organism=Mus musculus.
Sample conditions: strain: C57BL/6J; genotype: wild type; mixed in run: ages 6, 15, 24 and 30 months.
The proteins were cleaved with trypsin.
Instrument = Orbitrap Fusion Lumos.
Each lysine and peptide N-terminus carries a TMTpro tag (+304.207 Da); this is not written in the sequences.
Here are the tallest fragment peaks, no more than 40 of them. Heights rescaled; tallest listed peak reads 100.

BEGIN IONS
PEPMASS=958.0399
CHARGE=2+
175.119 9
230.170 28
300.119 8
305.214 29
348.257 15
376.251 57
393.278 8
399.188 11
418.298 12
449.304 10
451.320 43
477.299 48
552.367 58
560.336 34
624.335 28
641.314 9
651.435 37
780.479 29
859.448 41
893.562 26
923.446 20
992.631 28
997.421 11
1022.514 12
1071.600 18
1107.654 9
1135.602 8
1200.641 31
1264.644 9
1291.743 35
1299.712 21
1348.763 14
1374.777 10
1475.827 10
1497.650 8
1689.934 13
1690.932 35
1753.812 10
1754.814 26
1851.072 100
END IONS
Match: ATM[Oxidation]PSDVLEVTK - 99%
Formula: C71[13C]14H145N15[15N]4O27S; Monoisotopic mass: 1914.0629 Da; Precursor error: +1.2 ppm; Share of listed intensity explained: 72%; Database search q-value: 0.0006; Protein match: Eukaryotic initiation factor 4A-I (Eif4a1, P60843); Protein positions: 214-225; Species: Mus musculus; Precursor neutral mass: 1914.065 Da; Cleavage: one end was not made by the enzyme; Order not fixed by the main ion series: P4-S5
Peaks accounted for:
451.320,y1
552.367,y2
651.435,y3
780.479,y4
893.562,y5
992.631,y6
1107.654,y7
1291.743,y9
376.251,b1
477.299,b2
624.335,b3
923.446,b6
1022.514,b7
1135.602,b8
1264.644,b9
1374.777,y10-CH4SO
1475.827,y11-CH4SO
560.336,b3-CH4SO
859.448,b6-CH4SO
1071.600,b8-CH4SO
1200.641,b9-CH4SO
1299.712,b10-CH4SO
348.257,a1
449.304,a2
300.119,internal-PSD
399.188,internal-PSDV
641.314,internal-PSDVLE
305.214,intact tag